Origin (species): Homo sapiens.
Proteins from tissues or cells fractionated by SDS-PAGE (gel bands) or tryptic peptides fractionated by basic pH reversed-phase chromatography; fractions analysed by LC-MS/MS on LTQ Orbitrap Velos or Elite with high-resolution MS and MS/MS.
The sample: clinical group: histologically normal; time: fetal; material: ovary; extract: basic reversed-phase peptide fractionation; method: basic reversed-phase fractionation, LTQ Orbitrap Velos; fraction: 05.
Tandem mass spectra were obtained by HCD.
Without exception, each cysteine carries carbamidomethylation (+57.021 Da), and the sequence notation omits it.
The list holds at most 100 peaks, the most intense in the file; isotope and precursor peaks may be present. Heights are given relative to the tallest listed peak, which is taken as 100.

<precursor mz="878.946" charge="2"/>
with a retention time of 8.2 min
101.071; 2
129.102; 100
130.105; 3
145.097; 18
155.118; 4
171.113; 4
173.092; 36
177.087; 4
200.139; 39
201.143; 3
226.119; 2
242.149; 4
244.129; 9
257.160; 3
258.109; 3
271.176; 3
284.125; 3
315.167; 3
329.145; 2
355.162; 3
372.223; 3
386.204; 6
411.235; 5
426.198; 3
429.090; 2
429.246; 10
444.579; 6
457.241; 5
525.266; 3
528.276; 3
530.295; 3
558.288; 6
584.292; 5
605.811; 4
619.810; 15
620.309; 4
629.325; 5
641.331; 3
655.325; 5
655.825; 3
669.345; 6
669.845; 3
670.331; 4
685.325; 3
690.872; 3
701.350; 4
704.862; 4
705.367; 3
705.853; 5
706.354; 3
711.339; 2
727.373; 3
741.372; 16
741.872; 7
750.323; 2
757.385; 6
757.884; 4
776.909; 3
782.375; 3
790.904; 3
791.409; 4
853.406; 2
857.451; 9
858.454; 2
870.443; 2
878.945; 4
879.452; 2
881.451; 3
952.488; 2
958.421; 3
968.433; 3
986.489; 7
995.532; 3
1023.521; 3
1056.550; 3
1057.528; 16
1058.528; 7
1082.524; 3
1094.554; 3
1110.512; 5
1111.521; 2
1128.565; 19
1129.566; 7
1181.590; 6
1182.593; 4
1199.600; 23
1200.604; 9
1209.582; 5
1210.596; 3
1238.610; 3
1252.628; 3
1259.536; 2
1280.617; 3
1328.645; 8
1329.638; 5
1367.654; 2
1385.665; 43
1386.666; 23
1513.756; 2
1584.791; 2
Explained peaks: a2 = 145.097, internal-AV = 171.113, b2 = 173.092, y2 = 177.087, internal-AK = 200.139, internal-AK iso1 = 201.143, b3-H2O = 226.119, internal-AAV = 242.149, b3 = 244.129, internal-AKG = 257.160, internal-GEA = 258.109, internal-AAK = 271.176, internal-PGE = 284.125, internal-KGE = 315.167, internal-GEAA = 329.145, internal-PGEA = 355.162, b4 = 372.223, b9²⁺ = 386.204, b5-H2O = 411.235, internal-PGEAA = 426.198, b5 = 429.246, internal-PGEAAV = 525.266, a6 = 530.295, b6 = 558.288, b13²⁺ = 605.811, b7 = 629.325, b14²⁺ = 670.331, y8 = 701.350, b15²⁺ = 705.853, b15²⁺ iso1 = 706.354, b16²⁺ = 741.372, b16²⁺ iso1 = 741.872, y16²⁺ = 757.385, y16²⁺ iso1 = 757.884, b17²⁺ = 790.904, b17²⁺ iso1 = 791.409, y9 = 857.451, y9 iso1 = 858.454, parent²⁺ = 878.945, parent²⁺ iso1 = 879.452, y10 = 986.489, b11 = 1056.550, y11 = 1057.528, y11 iso1 = 1058.528, y12 = 1128.565, y12 iso1 = 1129.566, y13-H2O = 1181.590, y13-H2O iso1 = 1182.593, y13 = 1199.600, y13 iso1 = 1200.604, y14 = 1328.645, y14 iso1 = 1329.638, y15-H2O = 1367.654, y15 = 1385.665, y15 iso1 = 1386.666, y16 = 1513.756, y17 = 1584.791
Candidates:
#1 TAAKGEAAAERPGEAAVAS (very high, 99%)
PTMs: none | Molecular formula: C72H121N23O28 | Bond coverage: 15 of 18 | Source protein: Myristoylated alanine-rich C-kinase substrate (MARCKS, P29966) | Organism: Homo sapiens | Measured neutral mass: 1755.877 Da